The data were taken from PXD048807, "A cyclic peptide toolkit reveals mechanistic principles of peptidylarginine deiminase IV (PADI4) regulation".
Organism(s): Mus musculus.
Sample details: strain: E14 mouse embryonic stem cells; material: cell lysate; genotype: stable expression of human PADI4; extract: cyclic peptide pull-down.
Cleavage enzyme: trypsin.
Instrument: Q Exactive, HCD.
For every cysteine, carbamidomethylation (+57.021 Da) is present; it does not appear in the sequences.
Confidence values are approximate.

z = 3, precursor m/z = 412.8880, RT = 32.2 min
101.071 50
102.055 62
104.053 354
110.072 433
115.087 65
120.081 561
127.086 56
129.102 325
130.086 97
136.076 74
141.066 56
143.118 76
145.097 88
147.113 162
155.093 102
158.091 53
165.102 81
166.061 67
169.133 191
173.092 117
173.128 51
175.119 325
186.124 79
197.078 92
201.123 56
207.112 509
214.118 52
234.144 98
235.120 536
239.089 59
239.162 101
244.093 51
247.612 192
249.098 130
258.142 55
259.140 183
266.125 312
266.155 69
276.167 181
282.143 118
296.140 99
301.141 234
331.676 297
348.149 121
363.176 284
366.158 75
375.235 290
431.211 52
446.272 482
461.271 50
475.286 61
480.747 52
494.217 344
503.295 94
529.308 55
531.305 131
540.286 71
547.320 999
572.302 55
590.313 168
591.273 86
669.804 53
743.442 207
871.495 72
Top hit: MPHQPVTAVTR (0.99)
Elemental formula: C53H89N17O15S | Calculated mass: 1235.6445 Da | Error: -1.9 ppm | Bonds covered: 8 of 10 | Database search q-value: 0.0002 | Protein: Smoothelin-like protein 2 (Smtnl2, Q8CI12) | Position in protein: 188-198
Marked peaks: 547.320 (y5), 235.120 (int PH), 446.272 (y4), 110.072 (imm(H)), 104.053 (imm(M)), 494.217 (b4), 175.119 (y1), 266.125 (int HQ), 375.235 (y3), 363.176 (int PHQ), 743.442 (y7), 247.612 (b4^2), 259.140 (y2-17), 276.167 (y2), 348.149 (b3-18), 173.092 (int TA), 296.140 (b5^2), 145.097 (int TA-28), 591.273 (b5), 366.158 (b3), 871.495 (y8), 201.123 (int VT), 529.308 (y5-18), 158.091 (y1-17), 173.128 (int VT-28), 101.071 (imm(Q))